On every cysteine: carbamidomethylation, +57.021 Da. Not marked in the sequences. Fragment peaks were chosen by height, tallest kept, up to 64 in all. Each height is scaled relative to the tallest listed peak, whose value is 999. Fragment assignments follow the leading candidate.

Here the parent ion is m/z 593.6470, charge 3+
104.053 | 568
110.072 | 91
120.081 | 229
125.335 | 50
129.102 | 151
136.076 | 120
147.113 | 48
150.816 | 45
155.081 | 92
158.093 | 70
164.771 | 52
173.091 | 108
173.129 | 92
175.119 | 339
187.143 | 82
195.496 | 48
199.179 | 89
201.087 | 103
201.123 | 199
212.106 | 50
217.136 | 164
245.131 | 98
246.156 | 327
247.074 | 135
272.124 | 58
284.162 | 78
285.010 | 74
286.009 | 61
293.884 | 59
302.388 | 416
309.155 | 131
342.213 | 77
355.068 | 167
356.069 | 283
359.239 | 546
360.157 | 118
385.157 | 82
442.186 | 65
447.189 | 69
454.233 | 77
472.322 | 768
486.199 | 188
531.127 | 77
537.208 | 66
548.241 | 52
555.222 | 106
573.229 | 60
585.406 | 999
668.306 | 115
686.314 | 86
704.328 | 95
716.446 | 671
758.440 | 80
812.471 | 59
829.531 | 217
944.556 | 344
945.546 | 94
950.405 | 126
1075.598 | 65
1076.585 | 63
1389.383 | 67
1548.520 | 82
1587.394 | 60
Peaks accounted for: 104.053 is imm M; 158.093 is y1-NH3; 173.091 is a2; 173.129 is SL-CO internal; 175.119 is y1; 201.087 is b2; 201.123 is SL internal; 217.136 is LM-CO internal; 245.131 is LM internal; 246.156 is y2; 247.074 is MD internal; 272.124 is b3; 342.213 is y3-NH3; 359.239 is y3; 360.157 is LMD internal; 385.157 is b4-H2O; 447.189 is SLMD internal; 472.322 is y4; 486.199 is b5-H2O; 573.229 is b6-H2O; 585.406 is y5; 686.314 is b7-H2O; 704.328 is b7; 716.446 is y6; 829.531 is y7; 944.556 is y8; 945.546 is y8 iso1; 950.405 is b9; 1075.598 is y9; 1076.585 is y9 iso1
Suggested sequence: EAAMTSLMDLMLLLAR (prob. 99%)
PTMs: none | Elemental formula: C76H135N19O23S3 | Monoisotopic mass: 1777.9140 Da | Precursor error: +2.9 ppm | Backbone bonds with an ion: 11 of 15 | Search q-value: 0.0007 | Source protein: Tubulin-specific chaperone D (Tbcd, Q8BYA0) | Precursor neutral mass: 1777.919 Da | Order not shown by the fragments: E1-A2, M4-L7

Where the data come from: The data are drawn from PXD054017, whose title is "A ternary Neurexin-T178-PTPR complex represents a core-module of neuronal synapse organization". The study covers Mus musculus and Rattus norvegicus. Sample conditions: material: brain membrane fraction; treatment: none (input membranes); method: Q Exactive HF-X, HCD top25. Digestion: trypsin. Precursor fragmentation: HCD.